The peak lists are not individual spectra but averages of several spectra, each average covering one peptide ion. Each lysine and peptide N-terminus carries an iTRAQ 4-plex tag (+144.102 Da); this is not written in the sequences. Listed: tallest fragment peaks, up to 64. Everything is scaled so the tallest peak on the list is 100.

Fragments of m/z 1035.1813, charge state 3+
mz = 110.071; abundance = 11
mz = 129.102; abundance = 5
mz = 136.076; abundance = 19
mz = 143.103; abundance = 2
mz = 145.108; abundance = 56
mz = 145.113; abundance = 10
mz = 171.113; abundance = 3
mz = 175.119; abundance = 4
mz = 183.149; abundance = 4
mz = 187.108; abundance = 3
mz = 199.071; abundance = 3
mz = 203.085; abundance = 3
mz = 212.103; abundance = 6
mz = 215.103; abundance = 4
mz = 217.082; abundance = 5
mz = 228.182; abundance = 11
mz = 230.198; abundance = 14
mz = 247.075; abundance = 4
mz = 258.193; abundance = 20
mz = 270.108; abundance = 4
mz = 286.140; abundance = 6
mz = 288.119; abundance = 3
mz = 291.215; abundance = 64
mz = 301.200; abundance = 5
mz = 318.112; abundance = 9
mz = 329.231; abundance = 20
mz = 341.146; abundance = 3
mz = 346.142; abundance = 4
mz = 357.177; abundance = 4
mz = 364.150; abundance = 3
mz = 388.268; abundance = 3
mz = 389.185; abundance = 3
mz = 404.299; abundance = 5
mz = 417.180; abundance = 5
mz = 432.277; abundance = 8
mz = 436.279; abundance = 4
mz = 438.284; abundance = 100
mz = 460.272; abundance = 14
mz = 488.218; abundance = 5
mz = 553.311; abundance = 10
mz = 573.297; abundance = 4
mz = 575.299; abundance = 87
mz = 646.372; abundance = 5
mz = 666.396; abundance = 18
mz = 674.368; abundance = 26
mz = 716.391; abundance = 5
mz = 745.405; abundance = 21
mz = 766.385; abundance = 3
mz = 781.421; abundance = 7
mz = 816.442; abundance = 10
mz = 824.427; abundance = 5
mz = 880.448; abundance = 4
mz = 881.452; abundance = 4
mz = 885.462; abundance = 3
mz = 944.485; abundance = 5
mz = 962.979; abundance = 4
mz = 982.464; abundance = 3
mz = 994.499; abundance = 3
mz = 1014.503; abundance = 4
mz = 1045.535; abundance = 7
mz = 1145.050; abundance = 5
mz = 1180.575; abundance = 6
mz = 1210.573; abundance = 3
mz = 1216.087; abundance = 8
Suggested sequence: IAMDVAASEFYNSENKTYDLDFK
ID confidence: 0.99
Other possibilities: none
Modified residues: only the fixed ones
Molecular formula: C131[13C]9H211N30[15N]3O44S
Cleavages seen: 18 of 22
Protein match: Enolase (ENO, Q8IJN7)
Position in protein: 250-272
Species: Plasmodium falciparum
Order taken from the database: S8-F10, S13-E14, N15-K16
Explained peaks:
438.28 → y2
575.30 → b4
291.22 → y1
145.11 → cleaved tag
674.37 → b5
745.41 → b6
258.19 → b1
329.23 → b2
136.08 → immonium Y
666.40 → y4
460.27 → b3
230.20 → a1
553.31 → y3
816.44 → b7
318.11 → internal AMD
432.28 → a3
1045.54 → y7
781.42 → y5
286.14 → internal DVA
944.49 → y6
824.43 → y11++
716.39 → y9++
217.08 → internal SE
646.37 → a5
417.18 → internal AMDV
357.18 → internal DVAA
247.08 → internal MD
881.45 → y12++
346.14 → internal MDV
270.11 → internal ASE-H2O
1014.50 → b9-H2O
962.98 → y13++
215.10 → internal DV
187.11 → internal DV-CO
199.07 → internal SE-H2O
364.15 → internal SEF
885.46 → b8-H2O
288.12 → internal ASE
203.09 → internal AM
1210.57 → b19-H2O++
171.11 → internal VA

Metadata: Taxon: Plasmodium falciparum. Fragmented by HCD.